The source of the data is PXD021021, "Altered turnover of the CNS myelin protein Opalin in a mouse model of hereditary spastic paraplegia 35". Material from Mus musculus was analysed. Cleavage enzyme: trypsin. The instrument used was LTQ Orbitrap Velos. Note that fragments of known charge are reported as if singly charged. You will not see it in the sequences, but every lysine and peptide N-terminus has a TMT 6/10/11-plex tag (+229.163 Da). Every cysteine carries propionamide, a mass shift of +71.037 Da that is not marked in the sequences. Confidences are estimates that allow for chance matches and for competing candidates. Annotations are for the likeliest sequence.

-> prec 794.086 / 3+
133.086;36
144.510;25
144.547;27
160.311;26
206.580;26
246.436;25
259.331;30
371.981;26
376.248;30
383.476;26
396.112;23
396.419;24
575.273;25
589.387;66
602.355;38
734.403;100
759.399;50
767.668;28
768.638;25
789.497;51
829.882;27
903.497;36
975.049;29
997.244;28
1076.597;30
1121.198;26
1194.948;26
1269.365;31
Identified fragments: 589.39: y3 | 602.36: b3 | 789.50: y5 | 903.50: b6 | 1076.60: y8
Best hit: CVVTAEDGTQSEATVNVK
Match confidence: 90%
Mods: only the fixed ones
Calculated monoisotopic mass: 2379.2357 Da
Backbone bonds with an ion: 5 of 17
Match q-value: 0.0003
Protein: Neural cell adhesion molecule 1 (Ncam1, P13595)
Position in protein: 96-113
Order not shown by the fragments: C1-V3, T4-E6, D7-Q10, S11-A13, T14-V15, N16-K18